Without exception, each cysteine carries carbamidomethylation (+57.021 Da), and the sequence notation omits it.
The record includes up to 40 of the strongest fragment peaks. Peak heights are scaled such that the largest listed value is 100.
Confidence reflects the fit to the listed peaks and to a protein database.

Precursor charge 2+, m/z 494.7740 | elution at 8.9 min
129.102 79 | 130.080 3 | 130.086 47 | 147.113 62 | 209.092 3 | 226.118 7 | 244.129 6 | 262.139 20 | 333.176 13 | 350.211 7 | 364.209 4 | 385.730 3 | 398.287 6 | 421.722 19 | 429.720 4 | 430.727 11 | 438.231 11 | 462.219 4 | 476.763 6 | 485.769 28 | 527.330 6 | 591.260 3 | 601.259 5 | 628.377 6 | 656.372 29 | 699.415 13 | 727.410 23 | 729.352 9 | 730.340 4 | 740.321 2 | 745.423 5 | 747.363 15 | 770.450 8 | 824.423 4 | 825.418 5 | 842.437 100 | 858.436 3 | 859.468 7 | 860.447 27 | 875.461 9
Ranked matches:
1. LKREEADK	99%
Modifications: none; Monoisotopic mass: 987.5349 Da; Protein: Kinesin-like protein (LOC113504608, A0A7E5WR31); Organism: Trichoplusia ni; Precursor neutral mass: 987.533 Da
Identified fragments: y1+ = 147.113 | y2+ = 262.139 | y3+ = 333.176 | y4+ = 462.219 | y5+ = 591.260 | y6+ = 747.363 | y7+ = 875.461 | y7++ = 438.231 | b3+ = 398.287 | b4+ = 527.330 | b5+ = 656.372 | b6+ = 727.410 | b6++ = 364.209 | b7+ = 842.437 | b7++ = 421.722 | y1-H2O+ = 129.102 | y1-NH3+ = 130.086 | y2-H2O+ = 244.129 | y6-H2O+ = 729.352 | y6-NH3+ = 730.340 | y7-NH3+ = 858.436 | y7-NH3++ = 429.720 | b7-H2O+ = 824.423 | b7-NH3+ = 825.418 | a5+ = 628.377 | a6+ = 699.415 | p-H2O++ = 485.769

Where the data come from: Taxonomy: Trichoplusia ni. The sample: strain: High Five cells; material: purified recombinant human UBR4/KCMF1/CALM1 complex with copurified insect proteins; extract: HisTrap affinity and size-exclusion purification. Digestion was done with trypsin. Instrument: Orbitrap Exploris 480 (fragmentation by HCD).